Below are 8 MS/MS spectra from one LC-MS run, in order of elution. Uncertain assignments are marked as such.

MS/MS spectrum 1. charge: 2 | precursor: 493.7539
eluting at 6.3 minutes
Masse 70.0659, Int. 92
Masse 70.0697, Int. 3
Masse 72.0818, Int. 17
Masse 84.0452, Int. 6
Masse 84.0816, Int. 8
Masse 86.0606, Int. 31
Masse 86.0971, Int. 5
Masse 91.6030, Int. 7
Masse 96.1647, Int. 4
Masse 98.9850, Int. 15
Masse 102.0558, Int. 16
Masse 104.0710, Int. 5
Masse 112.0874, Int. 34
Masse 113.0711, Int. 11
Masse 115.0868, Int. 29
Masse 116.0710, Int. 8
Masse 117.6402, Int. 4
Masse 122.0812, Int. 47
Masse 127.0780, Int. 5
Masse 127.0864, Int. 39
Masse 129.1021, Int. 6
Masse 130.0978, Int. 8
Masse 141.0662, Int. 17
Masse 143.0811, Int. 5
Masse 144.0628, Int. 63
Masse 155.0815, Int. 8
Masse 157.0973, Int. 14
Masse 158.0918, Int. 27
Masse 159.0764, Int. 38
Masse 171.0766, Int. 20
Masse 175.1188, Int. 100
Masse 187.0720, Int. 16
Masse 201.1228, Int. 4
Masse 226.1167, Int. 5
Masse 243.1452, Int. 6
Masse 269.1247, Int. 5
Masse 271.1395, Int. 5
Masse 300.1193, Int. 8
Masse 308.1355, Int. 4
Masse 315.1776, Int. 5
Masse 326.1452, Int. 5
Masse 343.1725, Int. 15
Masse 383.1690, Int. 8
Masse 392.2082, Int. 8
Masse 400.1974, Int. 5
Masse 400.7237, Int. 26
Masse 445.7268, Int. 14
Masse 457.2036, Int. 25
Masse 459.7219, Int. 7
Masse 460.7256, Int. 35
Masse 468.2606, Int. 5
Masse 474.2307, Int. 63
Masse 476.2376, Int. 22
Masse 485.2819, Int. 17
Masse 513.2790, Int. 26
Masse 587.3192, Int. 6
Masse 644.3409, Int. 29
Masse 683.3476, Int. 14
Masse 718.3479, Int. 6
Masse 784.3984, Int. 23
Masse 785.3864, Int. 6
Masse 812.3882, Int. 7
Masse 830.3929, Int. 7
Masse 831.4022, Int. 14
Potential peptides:
1. GERGEP(ox)GIR: 0.40
Peak labels:
* 70.0659 = P immonium
* 84.0452 = E-H2O immonium
* 86.0971 = L/I immonium
* 102.0558 = E immonium
* 112.0874 = R-NH3 immonium
* 158.0918 = y1-NH3
* 159.0764 = a2
* 175.1188 = y1
* 187.0720 = b2
* 300.1193 = int(GEP(ox))
* 315.1776 = a3
* 326.1452 = b3-NH3
* 343.1725 = b3
* 383.1690 = b4-NH3
* 392.2082 = y7-NH3++
* 400.1974 = b4
* 400.7237 = y7++
* 587.3192 = y5
* 644.3409 = y6
* 784.3984 = a8
* 812.3882 = b8

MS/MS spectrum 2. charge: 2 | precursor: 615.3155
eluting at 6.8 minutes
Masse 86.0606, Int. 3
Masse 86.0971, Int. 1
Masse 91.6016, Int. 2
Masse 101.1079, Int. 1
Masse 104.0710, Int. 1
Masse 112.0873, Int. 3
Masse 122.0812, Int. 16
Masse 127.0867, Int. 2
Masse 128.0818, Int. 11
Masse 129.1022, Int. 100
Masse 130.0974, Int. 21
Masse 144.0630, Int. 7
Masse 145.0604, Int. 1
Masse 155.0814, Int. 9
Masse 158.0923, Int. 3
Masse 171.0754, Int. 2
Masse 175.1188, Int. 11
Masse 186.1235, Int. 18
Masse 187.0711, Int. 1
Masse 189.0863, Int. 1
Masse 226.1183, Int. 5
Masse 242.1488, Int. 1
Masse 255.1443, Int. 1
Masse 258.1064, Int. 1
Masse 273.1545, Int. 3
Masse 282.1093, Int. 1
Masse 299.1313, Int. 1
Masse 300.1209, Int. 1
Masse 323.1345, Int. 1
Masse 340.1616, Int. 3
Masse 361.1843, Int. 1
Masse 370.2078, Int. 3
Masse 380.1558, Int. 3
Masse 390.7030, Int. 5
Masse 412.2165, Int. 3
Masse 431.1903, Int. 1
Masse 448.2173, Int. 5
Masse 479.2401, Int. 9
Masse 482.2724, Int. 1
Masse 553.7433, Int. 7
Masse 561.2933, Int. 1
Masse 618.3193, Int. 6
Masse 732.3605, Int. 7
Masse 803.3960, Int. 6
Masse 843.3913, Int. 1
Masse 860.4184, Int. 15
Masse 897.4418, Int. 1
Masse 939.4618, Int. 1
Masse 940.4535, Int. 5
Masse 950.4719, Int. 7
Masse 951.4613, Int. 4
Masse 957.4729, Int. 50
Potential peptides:
1. SGKPGANGLSGER: 0.99
Peak labels:
* 86.0971 = L/I immonium
* 101.1079 = K immonium
* 112.0873 = R-NH3 immonium
* 145.0604 = b2
* 158.0923 = y1-NH3
* 175.1188 = y1
* 226.1183 = int(PGA)
* 255.1443 = b3-H2O
* 273.1545 = b3
* 340.1616 = int(PGAN)
* 361.1843 = y3
* 370.2078 = b4
* 431.1903 = y4-NH3
* 448.2173 = y4
* 479.2401 = y10++
* 561.2933 = y5
* 618.3193 = y6
* 732.3605 = y7
* 803.3960 = y8
* 843.3913 = y9-NH3
* 860.4184 = y9
* 939.4618 = y10-H2O
* 940.4535 = y10-NH3
* 957.4729 = y10

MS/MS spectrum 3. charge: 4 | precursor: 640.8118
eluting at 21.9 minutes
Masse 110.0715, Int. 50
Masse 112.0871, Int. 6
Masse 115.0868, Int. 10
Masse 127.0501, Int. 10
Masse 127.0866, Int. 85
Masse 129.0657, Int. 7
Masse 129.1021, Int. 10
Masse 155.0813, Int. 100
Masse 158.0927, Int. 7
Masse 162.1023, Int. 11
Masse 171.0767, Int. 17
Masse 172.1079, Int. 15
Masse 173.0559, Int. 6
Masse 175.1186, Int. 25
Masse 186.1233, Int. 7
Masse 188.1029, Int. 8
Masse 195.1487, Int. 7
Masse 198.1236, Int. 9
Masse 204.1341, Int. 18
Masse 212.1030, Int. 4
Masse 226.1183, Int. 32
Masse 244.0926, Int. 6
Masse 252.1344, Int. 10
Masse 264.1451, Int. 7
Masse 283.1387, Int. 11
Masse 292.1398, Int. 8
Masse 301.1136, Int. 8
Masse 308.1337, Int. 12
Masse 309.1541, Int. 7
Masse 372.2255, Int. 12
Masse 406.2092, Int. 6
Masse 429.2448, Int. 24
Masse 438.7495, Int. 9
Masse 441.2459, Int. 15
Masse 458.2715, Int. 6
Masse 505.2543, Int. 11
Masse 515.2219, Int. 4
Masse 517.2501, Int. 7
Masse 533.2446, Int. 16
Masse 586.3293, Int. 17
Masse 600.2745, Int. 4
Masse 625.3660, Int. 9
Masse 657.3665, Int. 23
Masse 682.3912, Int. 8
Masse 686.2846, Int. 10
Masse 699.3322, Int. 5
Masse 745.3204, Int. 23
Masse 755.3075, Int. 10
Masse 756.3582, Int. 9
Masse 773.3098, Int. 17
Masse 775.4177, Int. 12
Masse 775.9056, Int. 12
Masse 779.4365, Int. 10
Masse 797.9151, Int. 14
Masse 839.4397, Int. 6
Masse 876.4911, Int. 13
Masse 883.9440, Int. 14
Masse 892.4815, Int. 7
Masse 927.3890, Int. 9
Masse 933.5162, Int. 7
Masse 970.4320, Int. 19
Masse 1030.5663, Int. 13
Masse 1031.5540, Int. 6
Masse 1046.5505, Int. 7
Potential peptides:
1. GDRGENGSPGAP(ox)GAPGHPGPPGPVGPAGK: 0.30
2. GDRGENGSPGAPGAP(ox)GHPGPPGPVGPAGK: 0.30
Too few site-determining ions to place the modification firmly.
Peak labels (top candidate):
* 110.0715 = H immonium
* 112.0871 = R-NH3 immonium
* 129.1021 = y1-H2O
* 173.0559 = b2
* 186.1233 = y2-H2O
* 204.1341 = y2
* 226.1183 = int(PGA)
* 252.1344 = int(PGP)
* 283.1387 = int(GAPG)
* 292.1398 = int(PGH)
* 301.1136 = int(GEN)
* 309.1541 = int(GPPG)
* 372.2255 = y4
* 406.2092 = int(PGPPG)
* 429.2448 = y5
* 438.7495 = y10++
* 515.2219 = b5
* 533.2446 = int(P(ox)GAPGH)
* 625.3660 = y7
* 682.3912 = y8
* 686.2846 = b7
* 745.3204 = a8
* 755.3075 = b8-H2O
* 773.3098 = b8
* 779.4365 = y9
* 876.4911 = y10
* 927.3890 = b10
* 933.5162 = y11
* 1030.5663 = y12

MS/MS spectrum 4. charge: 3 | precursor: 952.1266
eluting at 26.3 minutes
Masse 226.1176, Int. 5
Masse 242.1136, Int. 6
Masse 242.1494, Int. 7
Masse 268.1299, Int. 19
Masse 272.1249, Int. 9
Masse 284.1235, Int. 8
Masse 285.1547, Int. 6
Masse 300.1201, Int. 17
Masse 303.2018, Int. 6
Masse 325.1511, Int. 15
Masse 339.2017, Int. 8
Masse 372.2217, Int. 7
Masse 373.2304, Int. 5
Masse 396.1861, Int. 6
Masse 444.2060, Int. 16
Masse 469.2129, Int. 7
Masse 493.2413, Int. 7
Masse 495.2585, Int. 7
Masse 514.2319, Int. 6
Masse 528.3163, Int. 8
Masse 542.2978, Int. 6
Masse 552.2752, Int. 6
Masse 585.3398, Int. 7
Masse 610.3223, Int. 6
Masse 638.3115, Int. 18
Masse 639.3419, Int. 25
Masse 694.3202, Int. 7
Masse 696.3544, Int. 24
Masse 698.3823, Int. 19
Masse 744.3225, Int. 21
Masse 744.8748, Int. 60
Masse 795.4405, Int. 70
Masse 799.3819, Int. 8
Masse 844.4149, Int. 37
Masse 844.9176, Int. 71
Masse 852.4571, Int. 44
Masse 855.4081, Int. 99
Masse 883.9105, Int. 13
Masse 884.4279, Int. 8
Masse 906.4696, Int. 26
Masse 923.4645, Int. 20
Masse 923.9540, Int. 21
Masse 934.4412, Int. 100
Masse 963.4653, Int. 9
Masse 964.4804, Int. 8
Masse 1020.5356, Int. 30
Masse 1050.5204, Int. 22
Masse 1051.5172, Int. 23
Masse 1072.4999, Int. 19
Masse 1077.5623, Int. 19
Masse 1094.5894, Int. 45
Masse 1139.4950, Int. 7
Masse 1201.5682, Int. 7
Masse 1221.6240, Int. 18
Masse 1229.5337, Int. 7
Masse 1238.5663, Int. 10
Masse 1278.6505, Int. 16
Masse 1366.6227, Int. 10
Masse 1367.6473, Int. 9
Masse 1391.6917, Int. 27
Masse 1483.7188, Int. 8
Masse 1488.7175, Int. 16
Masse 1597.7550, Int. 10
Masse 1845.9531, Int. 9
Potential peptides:
1. GAP(ox)GEKGEGGP(ox)P(ox)GVAGPP(ox)GGSGPAGPP(ox)GPQGVK: 0.30
Peak labels:
* 226.1176 = int(AGP)
* 242.1136 = b3
* 268.1299 = int(GPP(ox))
* 284.1235 = int(GP(ox)P(ox))
* 285.1547 = int(QGV)
* 300.1201 = int(P(ox)GE)
* 303.2018 = y3
* 325.1511 = int(GPP(ox)G)
* 396.1861 = int(P(ox)GPQ)
* 444.2060 = int(EKGE)
* 493.2413 = int(PP(ox)GPQ)
* 495.2585 = int(P(ox)GVAGP)
* 528.3163 = y5
* 552.2752 = int(P(ox)GPQGV)
* 585.3398 = y6
* 696.3544 = y16++
* 698.3823 = y7
* 744.8748 = y17++
* 795.4405 = y8
* 852.4571 = y9
* 906.4696 = y10-NH3
* 1020.5356 = y11
* 1077.5623 = y12
* 1139.4950 = b13
* 1221.6240 = y14
* 1238.5663 = b14
* 1278.6505 = y15
* 1366.6227 = b16
* 1391.6917 = y16

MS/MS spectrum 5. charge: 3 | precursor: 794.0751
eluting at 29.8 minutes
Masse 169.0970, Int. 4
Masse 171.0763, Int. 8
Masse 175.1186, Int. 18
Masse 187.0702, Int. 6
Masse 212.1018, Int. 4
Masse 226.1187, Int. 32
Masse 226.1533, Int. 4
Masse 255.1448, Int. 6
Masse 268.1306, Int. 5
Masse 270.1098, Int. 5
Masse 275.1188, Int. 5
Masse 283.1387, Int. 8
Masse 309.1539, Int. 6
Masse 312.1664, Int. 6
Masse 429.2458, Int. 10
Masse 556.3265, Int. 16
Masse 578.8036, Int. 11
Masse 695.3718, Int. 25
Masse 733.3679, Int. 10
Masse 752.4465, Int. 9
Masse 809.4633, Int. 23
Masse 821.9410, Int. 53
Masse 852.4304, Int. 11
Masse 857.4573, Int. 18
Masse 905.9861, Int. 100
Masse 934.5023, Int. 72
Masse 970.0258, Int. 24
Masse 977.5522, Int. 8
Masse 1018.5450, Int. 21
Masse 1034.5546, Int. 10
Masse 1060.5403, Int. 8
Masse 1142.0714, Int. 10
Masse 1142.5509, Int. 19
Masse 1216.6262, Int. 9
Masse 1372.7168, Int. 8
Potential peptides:
1. GETGPAGPAGPVGPVGARGP(ox)AGPQGPR: 0.15
2. GETGPAGPAGPVGPVGARGPAGP(ox)QGPR: 0.15
Too few site-determining ions to place the modification firmly.
Peak labels (top candidate):
* 169.0970 = int(PA)
* 171.0763 = int(GP(ox))
* 175.1186 = y1
* 187.0702 = b2
* 226.1187 = int(PQ)
* 255.1448 = y2-NH3
* 270.1098 = b3-H2O
* 283.1387 = int(GPQ)
* 312.1664 = y3-NH3
* 695.3718 = y15++
* 821.9410 = y18++
* 852.4304 = y9
* 857.4573 = y19++
* 905.9861 = y20++
* 934.5023 = y21++
* 970.0258 = y22++
* 1018.5450 = y23++
* 1372.7168 = y15-NH3

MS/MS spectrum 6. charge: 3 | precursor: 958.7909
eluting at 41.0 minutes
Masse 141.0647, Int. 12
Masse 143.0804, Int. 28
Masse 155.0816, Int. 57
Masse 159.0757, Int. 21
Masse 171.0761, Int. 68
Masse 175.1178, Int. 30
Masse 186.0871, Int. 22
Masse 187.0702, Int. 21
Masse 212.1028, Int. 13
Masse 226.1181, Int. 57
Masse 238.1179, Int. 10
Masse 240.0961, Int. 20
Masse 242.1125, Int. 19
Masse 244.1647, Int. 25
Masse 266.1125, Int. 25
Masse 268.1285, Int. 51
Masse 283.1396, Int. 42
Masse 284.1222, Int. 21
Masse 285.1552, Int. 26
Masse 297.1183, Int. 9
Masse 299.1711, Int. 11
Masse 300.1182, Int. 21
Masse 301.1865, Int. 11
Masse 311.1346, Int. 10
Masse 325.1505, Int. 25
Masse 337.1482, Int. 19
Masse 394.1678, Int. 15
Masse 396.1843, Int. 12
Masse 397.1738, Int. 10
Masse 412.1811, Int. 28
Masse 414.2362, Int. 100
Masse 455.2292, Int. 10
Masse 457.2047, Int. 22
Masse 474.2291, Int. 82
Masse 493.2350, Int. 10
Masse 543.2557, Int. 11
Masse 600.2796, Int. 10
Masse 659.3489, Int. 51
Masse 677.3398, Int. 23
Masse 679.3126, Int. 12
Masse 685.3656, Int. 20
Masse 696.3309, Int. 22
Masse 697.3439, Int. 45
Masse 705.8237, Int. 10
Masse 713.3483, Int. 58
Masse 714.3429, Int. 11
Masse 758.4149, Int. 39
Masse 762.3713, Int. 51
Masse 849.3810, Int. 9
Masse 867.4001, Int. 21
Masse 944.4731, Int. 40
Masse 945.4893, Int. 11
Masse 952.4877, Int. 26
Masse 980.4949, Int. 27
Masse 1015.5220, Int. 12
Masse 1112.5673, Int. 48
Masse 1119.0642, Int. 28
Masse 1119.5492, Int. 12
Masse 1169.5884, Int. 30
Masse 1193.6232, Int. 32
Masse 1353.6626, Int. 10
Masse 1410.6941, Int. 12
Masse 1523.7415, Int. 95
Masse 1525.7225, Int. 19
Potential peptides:
1. GEQGPP(ox)GPP(ox)GFQGLP(ox)GPSGPAGEVGKP(ox)GER: 0.30
Peak labels:
* 159.0757 = a2
* 175.1178 = y1
* 187.0702 = b2
* 226.1181 = int(GPA)
* 242.1125 = int(GPS)
* 268.1285 = int(GPP(ox))
* 283.1396 = int(QGP)
* 297.1183 = b3-H2O
* 299.1711 = int(QGL)
* 300.1182 = int(P(ox)GE)
* 325.1505 = int(GPP(ox)G)
* 396.1843 = int(QGPP(ox))
* 412.1811 = int(EQGP)
* 414.2362 = int(EVGK)
* 457.2047 = y4-NH3
* 474.2291 = y4
* 543.2557 = int(PP(ox)GFQ)
* 600.2796 = int(PP(ox)GFQG)
* 659.3489 = y6
* 677.3398 = y14++
* 697.3439 = y15-NH3++
* 758.4149 = y7
* 762.3713 = y16++
* 849.3810 = b9
* 944.4731 = y9
* 1015.5220 = y10
* 1112.5673 = y11
* 1169.5884 = y12
* 1353.6626 = y14
* 1410.6941 = y15
* 1523.7415 = y16

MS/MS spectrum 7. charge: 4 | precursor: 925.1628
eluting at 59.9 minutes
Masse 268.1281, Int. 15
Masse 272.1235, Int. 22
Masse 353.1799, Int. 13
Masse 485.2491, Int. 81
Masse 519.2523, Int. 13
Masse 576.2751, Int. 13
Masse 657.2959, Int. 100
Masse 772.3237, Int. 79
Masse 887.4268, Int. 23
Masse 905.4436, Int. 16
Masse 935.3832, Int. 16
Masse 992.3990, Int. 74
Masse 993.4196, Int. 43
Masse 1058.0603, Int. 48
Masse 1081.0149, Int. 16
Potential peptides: unassigned

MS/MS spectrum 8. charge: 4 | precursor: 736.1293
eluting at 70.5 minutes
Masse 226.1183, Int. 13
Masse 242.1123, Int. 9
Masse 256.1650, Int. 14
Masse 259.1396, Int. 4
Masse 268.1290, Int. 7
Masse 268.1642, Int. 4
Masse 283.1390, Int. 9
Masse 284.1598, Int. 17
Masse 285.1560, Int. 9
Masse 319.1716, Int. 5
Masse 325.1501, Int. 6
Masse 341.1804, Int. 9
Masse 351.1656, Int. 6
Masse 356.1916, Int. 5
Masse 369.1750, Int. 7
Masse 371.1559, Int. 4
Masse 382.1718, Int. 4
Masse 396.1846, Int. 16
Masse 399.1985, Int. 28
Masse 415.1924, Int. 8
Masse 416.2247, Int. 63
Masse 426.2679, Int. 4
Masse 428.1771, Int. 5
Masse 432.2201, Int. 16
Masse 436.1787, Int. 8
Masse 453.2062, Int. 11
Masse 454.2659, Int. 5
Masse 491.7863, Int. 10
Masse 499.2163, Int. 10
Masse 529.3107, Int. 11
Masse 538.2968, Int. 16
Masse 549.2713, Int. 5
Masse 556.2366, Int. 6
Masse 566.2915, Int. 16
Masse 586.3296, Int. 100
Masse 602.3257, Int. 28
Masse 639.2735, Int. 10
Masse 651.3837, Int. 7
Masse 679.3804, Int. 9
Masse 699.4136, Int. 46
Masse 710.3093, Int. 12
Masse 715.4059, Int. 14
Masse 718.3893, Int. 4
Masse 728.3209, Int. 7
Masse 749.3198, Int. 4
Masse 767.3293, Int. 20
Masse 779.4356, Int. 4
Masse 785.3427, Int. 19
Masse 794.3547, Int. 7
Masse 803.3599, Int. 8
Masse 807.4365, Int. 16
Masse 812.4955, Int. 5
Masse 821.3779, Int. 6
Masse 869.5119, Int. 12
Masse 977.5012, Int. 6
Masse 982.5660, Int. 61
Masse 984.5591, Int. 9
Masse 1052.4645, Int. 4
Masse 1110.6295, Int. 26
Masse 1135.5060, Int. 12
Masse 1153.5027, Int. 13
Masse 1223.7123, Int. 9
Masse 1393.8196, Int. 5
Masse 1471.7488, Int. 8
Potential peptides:
1. GPSGEAGTAGPP(ox)GTP(ox)GPQGLLGAP(ox)GILGLPGSR: 0.65
Peak labels:
* 226.1183 = int(PQ)
* 242.1123 = b3
* 268.1290 = int(GPP(ox))
* 268.1642 = int(GLP)
* 283.1390 = int(GPQ)
* 284.1598 = int(P(ox)GI)
* 285.1560 = y6-NH3++
* 319.1716 = y3
* 325.1501 = int(GPP(ox)G)
* 369.1750 = int(PP(ox)GT)
* 371.1559 = int(PSGE)
* 396.1846 = int(P(ox)GPQ)
* 399.1985 = y4-NH3
* 416.2247 = y4
* 428.1771 = b5
* 453.2062 = int(P(ox)GPQG)
* 454.2659 = int(P(ox)GILG)
* 491.7863 = y10++
* 499.2163 = b6
* 529.3107 = y5
* 556.2366 = b7
* 566.2915 = int(P(ox)GPQGL)
* 586.3296 = y6
* 639.2735 = b8-H2O
* 699.4136 = y7
* 710.3093 = b9-H2O
* 728.3209 = b9
* 767.3293 = b10-H2O
* 785.3427 = b10
* 812.4955 = y8
* 869.5119 = y9
* 982.5660 = y10
* 1052.4645 = b13
* 1110.6295 = y12
* 1135.5060 = b14-H2O
* 1153.5027 = b14
* 1223.7123 = y13
* 1393.8196 = y15

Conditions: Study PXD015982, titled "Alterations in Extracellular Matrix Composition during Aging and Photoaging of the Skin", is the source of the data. The biological source of the sample is Homo sapiens. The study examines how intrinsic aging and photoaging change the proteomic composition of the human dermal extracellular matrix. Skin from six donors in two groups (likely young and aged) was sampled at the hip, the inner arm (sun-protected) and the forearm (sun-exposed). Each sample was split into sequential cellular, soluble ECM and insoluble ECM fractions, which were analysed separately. Recorded for this sample: material: skin, hip; extract: insoluble ECM fraction (CNBr digest). Proteins were cut into peptides with trypsin. Note that the instrument was LTQ Orbitrap Velos.